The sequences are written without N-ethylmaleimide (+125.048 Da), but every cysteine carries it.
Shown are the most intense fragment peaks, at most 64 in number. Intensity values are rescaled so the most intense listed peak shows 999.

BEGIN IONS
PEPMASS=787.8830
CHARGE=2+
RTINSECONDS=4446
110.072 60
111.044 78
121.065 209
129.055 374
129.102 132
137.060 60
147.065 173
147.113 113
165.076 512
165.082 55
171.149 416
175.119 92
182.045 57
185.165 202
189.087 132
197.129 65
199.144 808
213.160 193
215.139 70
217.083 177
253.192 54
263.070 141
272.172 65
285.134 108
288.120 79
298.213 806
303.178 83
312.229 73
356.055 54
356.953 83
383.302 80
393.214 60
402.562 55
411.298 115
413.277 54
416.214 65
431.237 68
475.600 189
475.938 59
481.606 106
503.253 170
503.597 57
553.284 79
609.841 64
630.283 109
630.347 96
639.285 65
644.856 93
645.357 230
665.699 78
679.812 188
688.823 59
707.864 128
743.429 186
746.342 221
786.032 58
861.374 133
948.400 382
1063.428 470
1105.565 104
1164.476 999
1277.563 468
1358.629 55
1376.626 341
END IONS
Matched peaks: y10 at 1164.476; b2 at 199.144; b3 at 298.213; y9 at 1063.428; y11 at 1277.563; a2 at 171.149; y8 at 948.400; y12 at 1376.626; y6 at 746.342; internal VL-CO at 185.165; internal VL at 213.160; y12-H2O 2+ at 679.812; internal TN(+0.98) at 217.083; y7 at 861.374; internal TN(+0.98)-CO at 189.087; b4 at 411.298; y11-H2O 2+ at 630.283; y1 at 175.119; y2 at 303.178; a4 at 383.302; internal VVL at 312.229; internal LT at 215.139; y3 at 431.237; y11 2+ at 639.285; internal LT-H2O at 197.129; y12 2+ at 688.823; y12-H2O at 1358.629; internal VVLT at 413.277
ID: VVVLTN(+0.98)SDGEEQQR
Reliability: very strong
Molecular formula: C64H107N19O27; Monoisotopic mass: 1573.7584 Da; Error: -4.4 ppm; Share of listed intensity explained: 62%; Bonds covered: 10 of 13; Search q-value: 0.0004; Source protein: E1 ubiquitin-activating enzyme (Uba1, Q8T0L3); Residues: 306-319; Protein's organism: Drosophila melanogaster

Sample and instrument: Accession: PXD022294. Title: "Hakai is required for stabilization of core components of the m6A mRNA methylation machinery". Biological source: Drosophila melanogaster. The sample: strain: S2R+; material: cells; genotype: control knockdown (lacZ dsRNA). Enzyme used for proteolysis: trypsin. How were the spectra acquired? On Q Exactive Plus, using HCD.